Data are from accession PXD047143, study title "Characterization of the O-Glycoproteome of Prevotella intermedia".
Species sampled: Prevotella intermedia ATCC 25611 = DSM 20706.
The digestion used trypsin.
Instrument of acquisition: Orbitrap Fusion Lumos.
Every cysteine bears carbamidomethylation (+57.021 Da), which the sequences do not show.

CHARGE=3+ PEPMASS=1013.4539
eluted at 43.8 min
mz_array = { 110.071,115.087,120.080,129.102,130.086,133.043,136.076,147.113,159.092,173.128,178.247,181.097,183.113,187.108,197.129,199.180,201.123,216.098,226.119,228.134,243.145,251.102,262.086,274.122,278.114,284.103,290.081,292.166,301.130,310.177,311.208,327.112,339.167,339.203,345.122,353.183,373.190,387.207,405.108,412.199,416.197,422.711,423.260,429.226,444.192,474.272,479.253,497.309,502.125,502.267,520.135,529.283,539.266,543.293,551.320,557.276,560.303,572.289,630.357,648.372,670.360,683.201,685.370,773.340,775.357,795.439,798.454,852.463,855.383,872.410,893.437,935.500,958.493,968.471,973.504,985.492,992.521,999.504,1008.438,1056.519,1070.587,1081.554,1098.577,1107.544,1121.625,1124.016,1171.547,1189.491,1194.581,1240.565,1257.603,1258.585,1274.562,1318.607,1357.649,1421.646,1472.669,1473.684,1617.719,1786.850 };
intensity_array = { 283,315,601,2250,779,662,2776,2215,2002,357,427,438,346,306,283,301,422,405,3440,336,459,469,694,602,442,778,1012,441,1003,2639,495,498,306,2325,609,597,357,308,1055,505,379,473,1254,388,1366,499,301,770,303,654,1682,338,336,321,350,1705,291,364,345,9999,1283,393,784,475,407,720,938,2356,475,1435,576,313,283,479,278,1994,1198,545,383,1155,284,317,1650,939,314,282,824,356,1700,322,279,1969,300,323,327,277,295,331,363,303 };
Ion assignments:
y1: 147.113
y2: 310.177
y3: 423.260
y4: 551.320
y5: 648.372
y6: 795.439
y7: 852.463
y8: 999.504
y9: 1056.519
y10: 1171.547
y12: 1421.646
b2: 301.130
b3: 429.226
b6: 773.340
b7: 872.410
b8: 985.492
b9: 1098.577
b13: 1617.719
y1-H2O: 129.102
y1-NH3: 130.086
y2-H2O: 292.166
y8-CH4SO: 935.500
y9-CH4SO: 992.521
y10-CH4SO: 1107.544
y11-CH4SO: 1194.581
y11-H2O: 1240.565
y12-CH4SO: 1357.649
y13-CH4SO: 1472.669
b2-NH3: 284.103
b3-NH3: 412.199
b7-NH3: 855.383
b8-NH3: 968.471
b9-NH3: 1081.554
a9: 1070.587
PQ internal: 226.119
NK internal: 243.145
YS internal: 251.102
GM(ox)G internal: 262.086
IC internal: 274.122
CE internal: 290.081
PSC-H2O internal: 327.112
PQI internal: 339.203
PSC internal: 345.122
CVL internal: 373.190
LIC internal: 387.207
CED internal: 405.108
PSCV internal: 444.192
PQIY internal: 502.267
CEDD internal: 520.135
PSCVL internal: 557.276
PSCVLI internal: 670.360
imm(F): 120.080
imm(C(cam)): 133.043
imm(Y): 136.076
imm(W): 159.092
y13-CH4SO 13C: 1473.684
Ranked matches:
  WNKPSCVLICEDDYSN(deam)GM(ox)GFPQIYK, probability 99%
Modifications: deamidation on N16 and oxidation on M18; Calculated monoisotopic mass: 3037.3296 Da; Explained intensity: 78%; Bonds covered: 17 of 24; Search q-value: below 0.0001; Neutral mass: 3037.340 Da